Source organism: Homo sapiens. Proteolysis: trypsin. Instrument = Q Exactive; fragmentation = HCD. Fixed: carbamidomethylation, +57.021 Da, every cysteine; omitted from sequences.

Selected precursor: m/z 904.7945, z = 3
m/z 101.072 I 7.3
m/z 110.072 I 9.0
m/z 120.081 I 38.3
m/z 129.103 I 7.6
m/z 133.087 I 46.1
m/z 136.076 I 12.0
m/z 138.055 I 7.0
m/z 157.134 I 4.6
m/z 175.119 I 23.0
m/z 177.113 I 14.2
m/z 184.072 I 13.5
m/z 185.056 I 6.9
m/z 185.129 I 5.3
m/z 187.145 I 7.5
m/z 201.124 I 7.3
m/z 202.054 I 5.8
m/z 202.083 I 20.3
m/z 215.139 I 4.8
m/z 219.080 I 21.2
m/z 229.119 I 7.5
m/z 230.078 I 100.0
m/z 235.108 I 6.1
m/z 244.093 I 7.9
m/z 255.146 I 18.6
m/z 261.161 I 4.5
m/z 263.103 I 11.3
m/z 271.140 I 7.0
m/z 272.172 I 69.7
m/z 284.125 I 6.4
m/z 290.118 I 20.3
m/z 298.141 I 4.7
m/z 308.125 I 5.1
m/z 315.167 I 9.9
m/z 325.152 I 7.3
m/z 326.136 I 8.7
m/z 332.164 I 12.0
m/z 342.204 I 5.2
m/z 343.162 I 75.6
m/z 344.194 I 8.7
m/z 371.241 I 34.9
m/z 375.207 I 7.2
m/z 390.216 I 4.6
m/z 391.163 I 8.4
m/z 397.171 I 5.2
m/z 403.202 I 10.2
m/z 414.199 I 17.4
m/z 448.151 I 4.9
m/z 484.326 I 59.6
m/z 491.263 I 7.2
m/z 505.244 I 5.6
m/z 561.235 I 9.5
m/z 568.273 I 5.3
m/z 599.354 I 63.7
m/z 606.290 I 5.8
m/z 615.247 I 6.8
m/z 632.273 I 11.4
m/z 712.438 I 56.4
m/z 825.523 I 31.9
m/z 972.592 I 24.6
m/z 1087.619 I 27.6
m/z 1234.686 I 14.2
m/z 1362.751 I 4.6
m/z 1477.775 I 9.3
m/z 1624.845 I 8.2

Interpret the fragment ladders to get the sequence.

The precursor sits at m/z 904.7945 with charge 3+, so the neutral mass is 2711.362 Da.

Here is the y series, read from the C-terminus and starting from water plus a proton (19.018):
y1 175.119: +156.101 = R
y2 272.172: +97.053 = P
y3 371.241: +99.069 = V
y4 484.326: +113.085 = L/I
y5 599.354: +115.028 = D
y6 712.438: +113.084 = L/I
y7 825.523: +113.085 = L/I
y8 972.592: +147.069 = F
y9 1087.619: +115.027 = D
y10 1234.686: +147.067 = F
y11 1362.751: +128.065 = Q
y12 1477.775: +115.024 = D
y13 1624.845: +147.070 = F
What remains between the final y ion and the whole peptide (MH+)? 1087.52 = an unresolved gap

Stepping through the b ions from the N-terminus, beginning from a proton (1.007):
b2 230.078: +229.071 = a mass that would fit D + N
b3 343.162: +113.084 = L/I
b4 414.199: +71.037 = A
b5 561.235: +147.036 = M(+15.99)
b6 632.273: +71.038 = A

Joining the ladders at b 632.273 and y 1624.845: 456.26 = an unresolved gap

Together the steps give [229.071]LAM(+15.99)A[456.26]FDQFDFLLDLVPR, with each open stretch written as its mass. Mass does not tell L from I, so L stands for either.

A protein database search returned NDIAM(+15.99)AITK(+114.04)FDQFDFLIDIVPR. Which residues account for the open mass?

The gap of 229.071 is ND, calculated 229.070.
The gap of 456.26 is ITK(+114.04), calculated 456.270.
Total: 2711.363 Da calculated, 2711.362 Da from the precursor.

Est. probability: 99%
Peak identities:
- 230.078: b2
- 343.162: b3
- 272.172: y2
- 599.354: y5
- 484.326: y4
- 712.438: y6
- 120.081: immonium F
- 371.241: y3
- 825.523: y7
- 1087.619: y9
- 972.592: y8
- 175.119: y1
- 219.080: internal-AM(+15.99)
- 202.083: a2
- 290.118: internal-AM(+15.99)A
- 255.146: y2-NH3
- 414.199: b4
- 1234.686: y10
- 332.164: internal-IAM(+15.99)
- 632.273: b6
- 263.103: internal-FD
- 403.202: internal-IAM(+15.99)A
- 315.167: a3
- 561.235: b5
- 1477.775: y12
- 326.136: b3-NH3
- 344.194: internal-TK(+114.04)
- 391.163: internal-FDQ
- 1624.845: y13
- 244.093: internal-DQ
- 187.145: internal-IT-CO
- 229.119: internal-DI
- 201.124: internal-DI-CO
- 101.072: immonium Q
- 325.152: b3-H2O
- 491.263: internal-TK(+114.04)F
- 615.247: b6-NH3
- 235.108: internal-FD-CO
- 606.290: internal-TK(+114.04)FD
- 505.244: internal-K(+114.04)FD
- 185.129: internal-IA
- 568.273: b6-CH4SO
- 342.204: internal-LID
- 397.171: b4-NH3
- 215.139: internal-IT
- 390.216: internal-K(+114.04)F
- 1362.751: y11
- 157.134: internal-IA-CO
- 261.161: internal-FL